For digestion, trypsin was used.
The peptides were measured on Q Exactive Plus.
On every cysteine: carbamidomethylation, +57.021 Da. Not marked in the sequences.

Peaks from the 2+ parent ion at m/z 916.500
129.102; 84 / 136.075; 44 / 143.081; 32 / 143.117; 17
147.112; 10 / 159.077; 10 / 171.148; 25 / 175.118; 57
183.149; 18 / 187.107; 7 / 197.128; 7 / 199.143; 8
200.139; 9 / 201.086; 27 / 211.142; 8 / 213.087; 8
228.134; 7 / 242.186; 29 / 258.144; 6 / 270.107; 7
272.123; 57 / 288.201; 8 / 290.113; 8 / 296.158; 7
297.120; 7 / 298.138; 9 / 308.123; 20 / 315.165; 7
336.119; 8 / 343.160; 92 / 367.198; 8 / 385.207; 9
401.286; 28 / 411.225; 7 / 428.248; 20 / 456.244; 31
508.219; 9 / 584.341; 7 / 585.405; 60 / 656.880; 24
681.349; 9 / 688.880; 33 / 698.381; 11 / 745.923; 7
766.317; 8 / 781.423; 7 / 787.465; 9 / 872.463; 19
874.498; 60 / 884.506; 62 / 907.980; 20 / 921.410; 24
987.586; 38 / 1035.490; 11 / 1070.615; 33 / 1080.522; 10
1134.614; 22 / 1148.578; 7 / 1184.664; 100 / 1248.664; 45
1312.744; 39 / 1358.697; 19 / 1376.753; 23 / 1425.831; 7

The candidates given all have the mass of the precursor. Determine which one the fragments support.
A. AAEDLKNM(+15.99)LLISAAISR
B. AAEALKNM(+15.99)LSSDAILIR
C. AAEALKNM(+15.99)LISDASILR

Option: B; peptide: AAEALKNM(+15.99)LSSDAILIR. Looking at matched b and y ions, we get 3 for A, 17 for B and 15 for C.

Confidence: very high
What each peak is:
* 143.08 = b2
* 175.12 = y1
* 201.09 = internal AE
* 242.19 = internal LK
* 272.12 = b3
* 288.20 = y2
* 315.17 = a4
* 343.16 = b4
* 385.21 = internal AEAL
* 401.29 = y3
* 428.25 = a5
* 456.24 = b5
* 584.34 = b6
* 585.41 = y5
* 656.88 = y12-CH4SO^2
* 681.35 = b7-NH3
* 688.88 = y12^2
* 698.38 = b7
* 781.42 = b8-CH4SO
* 787.47 = y7
* 872.46 = y16-NH3^2
* 874.50 = y8
* 907.98 = parent-NH3^2
* 987.59 = y9
* 1070.62 = y10-CH4SO
* 1134.61 = y10
* 1184.66 = y11-CH4SO
* 1248.66 = y11
* 1376.75 = y12
* 1425.83 = y13-CH4SO